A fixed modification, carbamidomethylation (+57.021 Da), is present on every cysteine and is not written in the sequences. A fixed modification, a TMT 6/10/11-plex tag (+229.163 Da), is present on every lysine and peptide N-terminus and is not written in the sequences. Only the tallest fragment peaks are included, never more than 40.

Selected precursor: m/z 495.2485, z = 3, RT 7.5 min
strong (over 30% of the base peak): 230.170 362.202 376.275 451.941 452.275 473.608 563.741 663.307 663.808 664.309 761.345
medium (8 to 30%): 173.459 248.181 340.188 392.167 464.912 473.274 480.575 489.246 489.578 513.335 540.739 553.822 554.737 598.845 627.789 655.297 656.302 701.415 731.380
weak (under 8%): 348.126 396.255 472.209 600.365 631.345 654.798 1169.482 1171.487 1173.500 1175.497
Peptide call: QQCDTSHK + a sodium ion in place of a proton (+21.982 Da) (site open), 40%
Measured neutral mass: 1482.724 Da
Interpreted peaks: 376.28 (y1 +K), 513.34 (y2 +H), 600.37 (y3 +S), 701.42 (y4 +T), 554.74 (b7 2+), 489.25 (precursor-H2O 3+), 489.58 (precursor-NH3 3+), 230.17 (tag ion)

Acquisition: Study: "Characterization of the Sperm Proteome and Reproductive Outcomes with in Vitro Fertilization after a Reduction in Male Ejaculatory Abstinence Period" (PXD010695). Origin (species): Homo sapiens. Sample conditions: material: sperm from semen; clinical group: normal. Cleavage enzyme: trypsin. Acquisition: HCD on Orbitrap Fusion.